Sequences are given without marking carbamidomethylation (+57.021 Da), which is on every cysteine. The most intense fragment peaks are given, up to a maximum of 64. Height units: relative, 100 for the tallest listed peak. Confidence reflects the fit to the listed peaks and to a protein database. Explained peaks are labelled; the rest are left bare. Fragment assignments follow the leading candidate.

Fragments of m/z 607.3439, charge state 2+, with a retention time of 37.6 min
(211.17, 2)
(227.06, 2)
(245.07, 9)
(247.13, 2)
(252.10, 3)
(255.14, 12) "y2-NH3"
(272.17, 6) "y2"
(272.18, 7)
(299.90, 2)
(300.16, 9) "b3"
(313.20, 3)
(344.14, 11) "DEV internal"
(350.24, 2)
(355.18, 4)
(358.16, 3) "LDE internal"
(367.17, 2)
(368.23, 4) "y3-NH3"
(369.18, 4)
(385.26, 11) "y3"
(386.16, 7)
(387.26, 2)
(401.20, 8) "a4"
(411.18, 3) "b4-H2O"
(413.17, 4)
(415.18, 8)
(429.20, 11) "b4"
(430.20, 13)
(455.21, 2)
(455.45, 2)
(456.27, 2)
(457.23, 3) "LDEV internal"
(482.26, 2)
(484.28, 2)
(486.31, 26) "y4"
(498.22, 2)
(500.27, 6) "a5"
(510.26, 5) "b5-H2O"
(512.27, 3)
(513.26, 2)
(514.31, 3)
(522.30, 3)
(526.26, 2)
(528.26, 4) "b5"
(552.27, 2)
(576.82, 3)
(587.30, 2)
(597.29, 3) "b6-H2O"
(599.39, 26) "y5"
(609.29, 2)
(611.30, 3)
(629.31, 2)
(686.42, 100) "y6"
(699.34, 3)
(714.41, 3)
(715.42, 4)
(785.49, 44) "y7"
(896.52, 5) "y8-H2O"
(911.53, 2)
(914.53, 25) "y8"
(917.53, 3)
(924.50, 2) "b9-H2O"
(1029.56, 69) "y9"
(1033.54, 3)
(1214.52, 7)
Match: ALDEVSLTIPR
Probability: 99%
Also possible: n/a
Modifications: none
Calculated mass: 1212.6714 Da
Precursor error: +1.5 ppm
From protein: ABC transporter ATP-binding protein (CCNA_03681, A0A0H3CDR3)
Residues: 17-27
Neutral mass: 1212.673 Da

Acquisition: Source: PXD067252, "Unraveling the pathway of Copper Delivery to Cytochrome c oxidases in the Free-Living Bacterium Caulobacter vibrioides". Taxon: Caulobacter vibrioides NA1000. Sample conditions: strain: NA1000; material: whole cells. Proteins were digested with trypsin. What were the spectra measured on? timsTOF Pro.